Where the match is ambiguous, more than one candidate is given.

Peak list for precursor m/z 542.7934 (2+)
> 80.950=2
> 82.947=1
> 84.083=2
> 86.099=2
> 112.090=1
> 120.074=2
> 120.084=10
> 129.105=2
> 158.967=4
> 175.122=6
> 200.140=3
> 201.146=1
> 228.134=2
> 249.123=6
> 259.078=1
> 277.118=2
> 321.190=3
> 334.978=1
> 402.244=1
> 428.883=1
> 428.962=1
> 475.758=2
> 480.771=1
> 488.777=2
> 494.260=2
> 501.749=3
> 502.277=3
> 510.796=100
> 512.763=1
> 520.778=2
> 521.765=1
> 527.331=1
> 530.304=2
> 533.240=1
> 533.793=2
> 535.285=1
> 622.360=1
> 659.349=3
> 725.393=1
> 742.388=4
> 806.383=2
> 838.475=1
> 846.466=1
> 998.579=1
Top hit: no peptide assigned

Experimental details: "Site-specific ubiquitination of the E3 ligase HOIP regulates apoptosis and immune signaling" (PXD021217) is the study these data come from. The material is from Homo sapiens. Sample conditions: strain: HEK293T; material: cells; extract: GST-linear TUBE pulldown, in-gel tryptic digest. Digestion was done with trypsin. Fragmentation: HCD; instrument: Q Exactive.